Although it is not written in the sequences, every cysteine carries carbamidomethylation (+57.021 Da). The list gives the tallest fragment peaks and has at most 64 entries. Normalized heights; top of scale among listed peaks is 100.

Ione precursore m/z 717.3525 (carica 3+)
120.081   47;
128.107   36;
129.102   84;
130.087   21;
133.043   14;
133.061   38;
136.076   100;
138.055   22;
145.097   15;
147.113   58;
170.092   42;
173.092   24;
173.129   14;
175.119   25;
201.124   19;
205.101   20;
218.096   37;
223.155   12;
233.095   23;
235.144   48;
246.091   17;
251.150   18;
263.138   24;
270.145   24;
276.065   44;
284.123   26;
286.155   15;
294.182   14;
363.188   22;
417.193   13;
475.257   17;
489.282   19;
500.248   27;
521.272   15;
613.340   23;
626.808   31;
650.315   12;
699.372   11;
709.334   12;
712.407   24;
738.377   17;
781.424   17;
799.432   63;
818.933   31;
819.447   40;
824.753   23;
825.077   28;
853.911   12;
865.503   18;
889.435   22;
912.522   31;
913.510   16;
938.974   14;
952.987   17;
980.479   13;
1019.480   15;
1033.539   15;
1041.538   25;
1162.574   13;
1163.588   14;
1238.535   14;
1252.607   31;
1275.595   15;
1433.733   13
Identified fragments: 129.102 -> y1-H2O; 130.087 -> y1-NH3; 136.076 -> Imm-Y; 147.113 -> y1; 173.092 -> y3-H2O++; 218.096 -> a2; 246.091 -> b2; 363.188 -> y3; 500.248 -> y4; 613.340 -> y5; 712.407 -> y6; 781.424 -> y14++; 799.432 -> y7; 912.522 -> y8; 952.987 -> y17++; 1041.538 -> y9; 1238.535 -> b11; 1433.733 -> y13
Putative peptide: NMDDIKGTYAELSVLHSEK (0.99)
Mods: none
Mass error: -0.2 ppm
Share of listed intensity explained: 38%
Bond coverage: 11 of 18
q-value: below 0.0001
From protein: Hemoglobin, beta embryonic 1.3 (LOC127357134, A0A1L6V015)
Precursor neutral mass: 2149.036 Da
Order taken from the database: N1-M2, D3-I5, G7-A10, S17-E18

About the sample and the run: Organism of origin: Dicentrarchus labrax. Recorded for this sample: material: blood serum. Protein cleavage by trypsin. Instrument: Orbitrap Exploris 480.